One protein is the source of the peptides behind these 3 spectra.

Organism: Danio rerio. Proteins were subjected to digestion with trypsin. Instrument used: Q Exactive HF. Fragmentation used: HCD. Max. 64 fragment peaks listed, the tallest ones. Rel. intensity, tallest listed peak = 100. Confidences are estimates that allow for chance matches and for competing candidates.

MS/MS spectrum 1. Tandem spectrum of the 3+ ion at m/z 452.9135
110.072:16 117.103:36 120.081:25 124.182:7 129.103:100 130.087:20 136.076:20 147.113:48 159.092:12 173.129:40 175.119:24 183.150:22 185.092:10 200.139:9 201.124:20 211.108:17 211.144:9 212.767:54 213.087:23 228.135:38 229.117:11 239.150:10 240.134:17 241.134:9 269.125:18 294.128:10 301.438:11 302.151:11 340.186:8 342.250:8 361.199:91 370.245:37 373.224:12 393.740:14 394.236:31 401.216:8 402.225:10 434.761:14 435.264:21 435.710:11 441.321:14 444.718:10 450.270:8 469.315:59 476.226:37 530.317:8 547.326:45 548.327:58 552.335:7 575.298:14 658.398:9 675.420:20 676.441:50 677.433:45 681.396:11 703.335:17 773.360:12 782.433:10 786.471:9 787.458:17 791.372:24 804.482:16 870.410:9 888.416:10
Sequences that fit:
1) KAAVVPDTVDWR	99%
Identified fragments: [(175.12, "y1 +R"), (361.20, "y2 +W"), (476.23, "y3 +D"), (575.30, "y4 +V"), (791.37, "y6 +DT"), (888.42, "y7 +P"), (444.72, "y7++"), (200.14, "b2 +KA"), (370.25, "b4 +AV"), (469.32, "b5 +V"), (681.40, "b7 +PD"), (782.43, "b8 +T"), (773.36, "y6-H2O"), (870.41, "y7-H2O"), (435.71, "y7-H2O++"), (342.25, "a4"), (441.32, "a5"), (159.09, "Imm-W")]

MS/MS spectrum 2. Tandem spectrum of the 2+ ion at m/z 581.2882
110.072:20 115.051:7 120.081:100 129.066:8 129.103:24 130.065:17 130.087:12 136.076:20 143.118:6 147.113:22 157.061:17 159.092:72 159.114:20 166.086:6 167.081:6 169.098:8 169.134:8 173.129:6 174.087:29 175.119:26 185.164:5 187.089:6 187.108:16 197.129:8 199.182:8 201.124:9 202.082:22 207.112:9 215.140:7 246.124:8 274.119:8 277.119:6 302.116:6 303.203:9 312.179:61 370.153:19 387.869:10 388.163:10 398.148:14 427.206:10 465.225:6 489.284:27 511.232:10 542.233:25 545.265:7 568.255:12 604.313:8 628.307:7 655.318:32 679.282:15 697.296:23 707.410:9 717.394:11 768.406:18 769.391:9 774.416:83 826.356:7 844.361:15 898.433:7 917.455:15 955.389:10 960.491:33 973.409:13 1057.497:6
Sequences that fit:
1) NSWGLDWGVK	99%
Identified fragments: [(147.11, "y1 +K"), (303.20, "y3 +GV"), (489.28, "y4 +W"), (604.31, "y5 +D"), (717.39, "y6 +L"), (774.42, "y7 +G"), (960.49, "y8 +W"), (202.08, "b2 +NS"), (388.16, "b3 +W"), (129.10, "y1-H2O"), (130.09, "y1-NH3"), (370.15, "b3-H2O"), (174.09, "a2"), (159.09, "Imm-W")]

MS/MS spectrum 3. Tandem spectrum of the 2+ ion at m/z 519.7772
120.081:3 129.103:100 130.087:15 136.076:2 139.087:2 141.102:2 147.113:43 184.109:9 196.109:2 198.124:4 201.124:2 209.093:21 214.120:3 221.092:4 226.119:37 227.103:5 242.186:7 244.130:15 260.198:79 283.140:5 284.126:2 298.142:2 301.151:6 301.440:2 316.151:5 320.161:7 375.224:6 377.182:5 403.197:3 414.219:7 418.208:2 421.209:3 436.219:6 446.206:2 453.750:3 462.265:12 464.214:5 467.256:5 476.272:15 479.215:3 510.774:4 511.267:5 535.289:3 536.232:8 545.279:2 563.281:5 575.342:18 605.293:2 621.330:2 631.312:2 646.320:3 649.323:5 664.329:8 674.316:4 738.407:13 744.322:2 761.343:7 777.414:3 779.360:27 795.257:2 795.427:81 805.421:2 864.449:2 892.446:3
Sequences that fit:
1) DKGYVTDIK	99%
Identified fragments: [(147.11, "y1 +K"), (260.20, "y2 +I"), (375.22, "y3 +D"), (476.27, "y4 +T"), (575.34, "y5 +V"), (738.41, "y6 +Y"), (795.43, "y7 +G"), (462.27, "y8++ +K"), (244.13, "b2 +DK"), (301.15, "b3 +G"), (464.21, "b4 +Y"), (563.28, "b5 +V"), (664.33, "b6 +T"), (779.36, "b7 +D"), (892.45, "b8 +I"), (129.10, "y1-H2O"), (130.09, "y1-NH3"), (242.19, "y2-H2O"), (777.41, "y7-H2O"), (453.75, "y8-NH3++"), (226.12, "b2-H2O"), (227.10, "b2-NH3"), (283.14, "b3-H2O"), (284.13, "b3-NH3"), (446.21, "b4-H2O"), (545.28, "b5-H2O"), (646.32, "b6-H2O"), (761.34, "b7-H2O"), (436.22, "a4"), (535.29, "a5"), (864.45, "a8"), (510.77, "p-H2O++"), (511.27, "p-NH3++"), (201.12, "internal VT"), (221.09, "internal GY"), (298.14, "internal VTD-H2O"), (316.15, "internal VTD"), (320.16, "internal GYV"), (421.21, "internal GYVT"), (479.22, "internal YVTD"), (136.08, "Imm-Y")]

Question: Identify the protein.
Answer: Cathepsin L.1 isoform X1 (ctsl.1, A0A8M2B577).

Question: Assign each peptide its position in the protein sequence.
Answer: KAAVVPDTVDWR (114-125), DKGYVTDIK (126-134), NSWGLDWGVK (301-310).

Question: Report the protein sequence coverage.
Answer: Of 334 residues, they cover 31 (9%).